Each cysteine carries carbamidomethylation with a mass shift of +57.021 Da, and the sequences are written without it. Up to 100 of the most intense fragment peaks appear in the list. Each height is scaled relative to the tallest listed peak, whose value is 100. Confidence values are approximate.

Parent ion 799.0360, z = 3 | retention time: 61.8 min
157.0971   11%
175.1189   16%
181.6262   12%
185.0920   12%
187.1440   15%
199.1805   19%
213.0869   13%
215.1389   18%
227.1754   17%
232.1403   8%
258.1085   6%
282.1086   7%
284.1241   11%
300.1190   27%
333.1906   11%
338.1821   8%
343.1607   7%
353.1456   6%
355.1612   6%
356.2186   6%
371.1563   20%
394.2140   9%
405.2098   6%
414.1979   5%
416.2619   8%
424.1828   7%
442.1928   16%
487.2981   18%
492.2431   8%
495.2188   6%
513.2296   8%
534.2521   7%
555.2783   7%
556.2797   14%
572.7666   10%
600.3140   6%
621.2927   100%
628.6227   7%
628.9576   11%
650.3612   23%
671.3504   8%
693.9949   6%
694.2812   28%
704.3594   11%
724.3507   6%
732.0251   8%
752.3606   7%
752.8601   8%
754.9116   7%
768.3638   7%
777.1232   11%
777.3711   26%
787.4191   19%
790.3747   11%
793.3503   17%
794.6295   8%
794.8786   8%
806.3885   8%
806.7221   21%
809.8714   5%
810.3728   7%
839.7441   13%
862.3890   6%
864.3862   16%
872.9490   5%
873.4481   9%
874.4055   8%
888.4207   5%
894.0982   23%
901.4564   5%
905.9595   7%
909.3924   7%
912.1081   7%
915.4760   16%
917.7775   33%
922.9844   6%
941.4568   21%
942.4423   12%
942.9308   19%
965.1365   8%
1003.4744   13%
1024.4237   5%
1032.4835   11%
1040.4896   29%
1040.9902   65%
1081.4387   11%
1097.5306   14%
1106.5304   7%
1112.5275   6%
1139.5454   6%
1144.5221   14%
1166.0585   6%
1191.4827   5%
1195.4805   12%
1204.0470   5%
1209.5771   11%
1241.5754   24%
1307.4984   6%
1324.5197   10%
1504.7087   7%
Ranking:
#1 TLVSGGTAVDAVENGCAVCETER | fairly high
Formula: C95H159N29O39S2; Share of listed intensity explained: 14%; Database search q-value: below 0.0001; Taxon: Cricetulus griseus; Order taken from the database: T1-L2, V3-D10, A11-V12, T21-E22
Ion assignments: y5 = 694.28 | b2 = 215.14 | y6 = 793.35 | y1 = 175.12 | y7 = 864.39 | a2 = 187.14 | y10 = 1195.48 | y9 = 1081.44 | y11 = 1324.52 | y4 = 534.25 | y7-NH3^2 = 424.18 | y11-NH3 = 1307.50 | y3 = 405.21 | b10 = 901.46 | y8 = 1024.42

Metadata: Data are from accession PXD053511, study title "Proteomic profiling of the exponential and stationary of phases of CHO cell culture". The sample derives from Cricetulus griseus. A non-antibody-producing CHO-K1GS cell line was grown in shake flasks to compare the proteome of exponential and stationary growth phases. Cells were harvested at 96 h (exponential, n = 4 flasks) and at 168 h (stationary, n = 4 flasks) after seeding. Conditions of this sample: strain: CHO-K1GS (non-antibody producing); material: cell pellet; medium: CD FortiCHO with 4 mM L-glutamine; treatment: cycloheximide before harvest; dose: 100 µg/ml for 5 min; time: 96 h (exponential phase). The protease used was trypsin. Acquisition details: instrument Orbitrap Eclipse, fragmentation HCD.